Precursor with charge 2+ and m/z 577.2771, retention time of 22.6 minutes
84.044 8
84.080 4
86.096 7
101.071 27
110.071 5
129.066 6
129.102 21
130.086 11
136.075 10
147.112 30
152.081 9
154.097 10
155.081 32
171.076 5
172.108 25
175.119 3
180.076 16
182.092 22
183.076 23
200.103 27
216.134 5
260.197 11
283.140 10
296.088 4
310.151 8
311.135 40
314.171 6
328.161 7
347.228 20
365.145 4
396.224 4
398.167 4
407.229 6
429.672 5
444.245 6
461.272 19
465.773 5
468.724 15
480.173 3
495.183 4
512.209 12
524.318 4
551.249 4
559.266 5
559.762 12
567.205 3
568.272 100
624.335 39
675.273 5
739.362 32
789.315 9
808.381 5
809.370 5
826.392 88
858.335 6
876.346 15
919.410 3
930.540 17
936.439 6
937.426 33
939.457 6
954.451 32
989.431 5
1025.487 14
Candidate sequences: {"QAQSDYNSLK": 0.99}
Modifications: none
Chemical formula: C48H76N14O19
Mass error: -1.3 ppm
Explained intensity: 79%
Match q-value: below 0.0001
Annotation: 568.272 p-H2O 2+, 826.392 y7, 311.135 b3-NH3, 624.335 y5, 937.426 y8-NH3, 739.362 y6, 954.451 y8, 147.112 y1, 101.071 a1, 200.103 b2, 172.108 a2, 183.076 b2-NH3, 182.092 b2-H2O, 129.102 y1-H2O, 347.228 y3, 461.272 y4, 468.724 y8-H2O 2+, 876.346 b8-H2O, 1025.487 y9, 512.209 b5-H2O, 260.197 y2, 130.086 y1-NH3, 136.075 imm. Y, 789.315 b7-H2O, 310.151 b3-H2O, 84.044 imm. Q-NH3, 86.096 imm. L/I, 328.161 b3, 936.439 y8-H2O, 444.245 y4-NH3, 808.381 y7-H2O, 675.273 b6-H2O, 809.370 y7-NH3, 989.431 b9-H2O, 398.167 b4-NH3, 84.080 imm. K-NH3, 365.145 int. YNS, 480.173 int. SDYN

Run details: Sample: Prevotella intermedia ATCC 25611 = DSM 20706. Sample conditions: strain: ATCC 25611. Proteins were cut into peptides with trypsin. Run on Orbitrap Fusion Lumos.